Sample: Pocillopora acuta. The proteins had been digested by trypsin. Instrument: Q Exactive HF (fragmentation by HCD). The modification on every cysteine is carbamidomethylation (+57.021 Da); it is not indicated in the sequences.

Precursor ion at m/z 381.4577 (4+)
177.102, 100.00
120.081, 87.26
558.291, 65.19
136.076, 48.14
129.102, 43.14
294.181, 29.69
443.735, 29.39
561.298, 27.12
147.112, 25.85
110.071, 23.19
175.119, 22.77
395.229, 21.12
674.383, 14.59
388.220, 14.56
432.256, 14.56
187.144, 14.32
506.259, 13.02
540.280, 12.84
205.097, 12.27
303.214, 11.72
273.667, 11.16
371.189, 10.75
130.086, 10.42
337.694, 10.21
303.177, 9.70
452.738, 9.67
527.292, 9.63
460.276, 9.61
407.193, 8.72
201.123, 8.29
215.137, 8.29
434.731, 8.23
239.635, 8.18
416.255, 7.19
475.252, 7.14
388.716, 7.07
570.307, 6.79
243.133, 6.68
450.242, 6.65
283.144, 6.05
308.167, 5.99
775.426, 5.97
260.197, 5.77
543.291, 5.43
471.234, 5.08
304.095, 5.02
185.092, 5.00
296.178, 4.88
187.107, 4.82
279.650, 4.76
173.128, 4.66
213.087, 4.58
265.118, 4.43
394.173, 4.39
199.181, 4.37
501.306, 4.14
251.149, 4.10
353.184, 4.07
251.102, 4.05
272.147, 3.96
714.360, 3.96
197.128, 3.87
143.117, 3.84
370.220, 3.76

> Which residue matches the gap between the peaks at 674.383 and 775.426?
Gap 101.043: threonine (T), residue mass 101.048.

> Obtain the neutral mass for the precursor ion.
1521.802 Da, calculated as (m/z − 1.00728) × 4.

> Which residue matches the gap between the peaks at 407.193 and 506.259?
Observed difference: 99.066. Matching residue: valine (V). Residue mass: 99.068.

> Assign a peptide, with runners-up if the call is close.
YKDVLETLEEKR
Confidence in the match: 99%

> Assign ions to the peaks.
imm. Y at 136.076, y7-H2O++ at 443.735, y4 at 561.298, y1 at 175.119, y5 at 674.383, y6++ at 388.220, y3 at 432.256, b4 at 506.259, y2 at 303.214, y5++ at 337.694, y7++ at 452.738, b3 at 407.193, b11+++ at 450.242, y6 at 775.426, y4-H2O at 543.291, y4-H2O++ at 272.147